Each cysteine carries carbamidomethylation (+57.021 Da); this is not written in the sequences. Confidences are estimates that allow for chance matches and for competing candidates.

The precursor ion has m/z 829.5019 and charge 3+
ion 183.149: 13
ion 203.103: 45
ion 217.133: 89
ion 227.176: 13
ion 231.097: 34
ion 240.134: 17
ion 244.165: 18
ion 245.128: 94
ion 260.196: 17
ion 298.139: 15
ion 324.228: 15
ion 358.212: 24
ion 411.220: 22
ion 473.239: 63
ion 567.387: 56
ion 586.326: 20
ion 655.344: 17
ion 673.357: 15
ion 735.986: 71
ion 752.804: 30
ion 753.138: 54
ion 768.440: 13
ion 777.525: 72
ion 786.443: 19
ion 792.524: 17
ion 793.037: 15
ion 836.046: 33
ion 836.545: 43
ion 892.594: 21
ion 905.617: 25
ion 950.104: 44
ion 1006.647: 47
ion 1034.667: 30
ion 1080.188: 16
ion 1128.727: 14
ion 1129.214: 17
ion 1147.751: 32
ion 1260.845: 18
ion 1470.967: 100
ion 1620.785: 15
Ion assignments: 203.103 -> a_2 | 217.133 -> internal PF-CO | 227.176 -> internal IL | 231.097 -> b_2 | 245.128 -> internal PF | 260.196 -> y_2 | 324.228 -> internal LPI | 358.212 -> internal PFL | 473.239 -> internal PFLD | 567.387 -> y_5 | 586.326 -> internal PFLDL | 673.357 -> internal PFLDLS | 735.986 -> y_13++ | 752.804 -> y_20+++ | 753.138 -> y_20+++ isotope | 777.525 -> y_7 | 792.524 -> y_14++ | 836.046 -> y_15++ | 836.545 -> y_15++ isotope | 892.594 -> y_16++ | 905.617 -> y_8 | 950.104 -> y_17++ | 1006.647 -> y_18++ | 1034.667 -> y_9 | 1080.188 -> y_19++ | 1147.751 -> y_10 | 1260.845 -> y_11 | 1470.967 -> y_13
Peptide: TEPFLDLSLPILIEKPLPPILK [99%]
Theoretical neutral mass: 2485.4811 Da; Precursor mass error: +1.1 ppm; Matched intensity: 85%; Bonds covered: 15 of 21; Protein match: Ubiquitin carboxyl-terminal hydrolase (100123526, A0A7M7LMN9); Position in protein: 387-408; Observed mass: 2485.484 Da

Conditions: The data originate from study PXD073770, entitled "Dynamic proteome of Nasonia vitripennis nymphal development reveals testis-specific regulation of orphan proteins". Origin (species): Nasonia vitripennis. The enzyme used for digestion was trypsin. Data were collected on Q Exactive HF.